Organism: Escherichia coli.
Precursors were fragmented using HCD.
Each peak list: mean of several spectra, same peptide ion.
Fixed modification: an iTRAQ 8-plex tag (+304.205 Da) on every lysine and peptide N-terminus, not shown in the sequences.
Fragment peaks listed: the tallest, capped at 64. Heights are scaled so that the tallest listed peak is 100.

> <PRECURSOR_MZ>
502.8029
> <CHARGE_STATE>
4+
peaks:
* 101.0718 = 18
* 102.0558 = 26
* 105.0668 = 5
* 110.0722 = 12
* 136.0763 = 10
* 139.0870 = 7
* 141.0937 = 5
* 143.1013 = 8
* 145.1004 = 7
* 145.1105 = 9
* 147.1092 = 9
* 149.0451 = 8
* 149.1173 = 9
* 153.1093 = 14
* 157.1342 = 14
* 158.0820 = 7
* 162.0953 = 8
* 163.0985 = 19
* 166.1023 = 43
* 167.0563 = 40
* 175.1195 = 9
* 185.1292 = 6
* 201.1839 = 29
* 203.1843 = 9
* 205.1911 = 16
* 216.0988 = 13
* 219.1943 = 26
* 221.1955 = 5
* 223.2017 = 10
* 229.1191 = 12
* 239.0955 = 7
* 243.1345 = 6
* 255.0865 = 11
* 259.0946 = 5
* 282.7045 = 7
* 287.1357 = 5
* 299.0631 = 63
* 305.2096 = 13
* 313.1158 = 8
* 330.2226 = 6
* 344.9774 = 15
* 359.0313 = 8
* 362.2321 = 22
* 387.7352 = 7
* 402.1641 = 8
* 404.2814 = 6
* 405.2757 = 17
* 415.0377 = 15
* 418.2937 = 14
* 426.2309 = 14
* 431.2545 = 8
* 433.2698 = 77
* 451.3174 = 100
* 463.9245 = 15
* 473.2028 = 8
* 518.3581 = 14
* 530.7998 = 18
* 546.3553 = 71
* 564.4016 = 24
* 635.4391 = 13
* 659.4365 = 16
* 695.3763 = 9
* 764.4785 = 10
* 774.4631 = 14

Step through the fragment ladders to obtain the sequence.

A precursor at m/z 502.8029 with charge 4+ means a neutral mass of 2007.182 Da.

Reading the y ions from the C-terminus, with water plus a proton (19.018) as the start:
y1 451.3174: +432.2996 = K(+304.21)
y2 564.4016: +113.0842 = L/I
y3 635.4391: +71.0375 = A
y4 764.4785: +129.0394 = E
The gap from the last y ion to the whole peptide (MH+) is 1243.71, which corresponds to an open gap

Reading the b ions from the N-terminus, with a proton (1.007) as the start:
b1 362.2321: +361.2248 = G with the terminal +304.21
b2 433.2698: +71.0377 = A
b3 546.3553: +113.0855 = L/I
b4 659.4365: +113.0812 = L/I
b5 774.4631: +115.0266 = D

b 774.4631 plus y 764.4785 differs from the neutral mass plus two protons by 470.26 = an open gap

These steps get as far as GALLD{470.26}EALK, leaving the gaps open. I and L are not distinguished.

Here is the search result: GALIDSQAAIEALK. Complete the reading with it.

- SQAAI: calculated 470.249, observed 470.26
The peptide's calculated mass is 2007.183 Da.

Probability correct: 99%
Fragment matches: Q immonium at 101.0718; E immonium at 102.0558; y2^2 at 282.7045; internal SQA at 287.1357; cleaved tag at 305.2096; b1 at 362.2321; internal DSQA at 402.1641; a2 at 405.2757; b2 at 433.2698; y1 at 451.3174; a3 at 518.3581; b3 at 546.3553; y2 at 564.4016; y3 at 635.4391; b4 at 659.4365; y4 at 764.4785; b5 at 774.4631